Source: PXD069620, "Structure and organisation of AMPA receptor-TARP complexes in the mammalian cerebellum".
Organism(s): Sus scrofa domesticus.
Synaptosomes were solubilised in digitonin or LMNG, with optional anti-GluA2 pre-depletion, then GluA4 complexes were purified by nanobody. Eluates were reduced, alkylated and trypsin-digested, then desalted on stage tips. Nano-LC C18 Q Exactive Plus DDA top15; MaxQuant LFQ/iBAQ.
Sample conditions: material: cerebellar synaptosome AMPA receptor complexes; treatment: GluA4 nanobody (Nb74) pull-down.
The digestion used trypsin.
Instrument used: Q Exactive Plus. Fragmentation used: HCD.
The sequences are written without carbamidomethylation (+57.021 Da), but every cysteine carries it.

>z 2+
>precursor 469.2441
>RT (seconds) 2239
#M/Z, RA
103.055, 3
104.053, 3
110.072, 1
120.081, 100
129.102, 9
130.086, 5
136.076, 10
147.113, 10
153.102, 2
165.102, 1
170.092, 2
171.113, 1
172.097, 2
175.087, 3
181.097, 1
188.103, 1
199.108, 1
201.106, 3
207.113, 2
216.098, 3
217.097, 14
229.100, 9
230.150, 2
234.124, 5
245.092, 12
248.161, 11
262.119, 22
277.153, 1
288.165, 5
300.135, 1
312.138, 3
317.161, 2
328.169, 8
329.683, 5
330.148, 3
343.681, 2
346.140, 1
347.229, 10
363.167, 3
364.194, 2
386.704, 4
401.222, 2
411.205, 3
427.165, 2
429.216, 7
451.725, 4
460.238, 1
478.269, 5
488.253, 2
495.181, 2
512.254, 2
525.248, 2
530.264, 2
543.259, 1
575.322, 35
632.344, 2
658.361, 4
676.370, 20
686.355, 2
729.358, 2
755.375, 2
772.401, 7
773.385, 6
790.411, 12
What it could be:
#1 FNTPMVTK 99%
Modifications: none
Monoisotopic mass: 936.4739 Da
Precursor mass error: -0.3 ppm
Explained intensity: 82%
Specificity: one end was not made by the enzyme
Stretches of unproven order: none
Marked peaks: 147.113 (y1), 248.161 (y2), 347.229 (y3), 478.269 (y4), 575.322 (y5), 288.165 (y5++), 676.370 (y6), 790.411 (y7), 262.119 (b2), 363.167 (b3), 129.102 (y1-H2O), 130.086 (y1-NH3), 230.150 (y2-H2O), 658.361 (y6-H2O), 329.683 (y6-H2O++), 772.401 (y7-H2O), 773.385 (y7-NH3), 386.704 (y7-H2O++), 245.092 (b2-NH3), 346.140 (b3-NH3), 234.124 (a2), 460.238 (parent-H2O++), 171.113 (int. TP-CO), 181.097 (int. TP-H2O), 188.103 (int. NT-CO), 199.108 (int. TP), 201.106 (int. PM-CO), 216.098 (int. NT), 229.100 (int. PM), 312.138 (int. TPM-H2O), 328.169 (int. PMV), 330.148 (int. TPM), 429.216 (int. TPMV), 104.053 (immonium M), 120.081 (immonium F)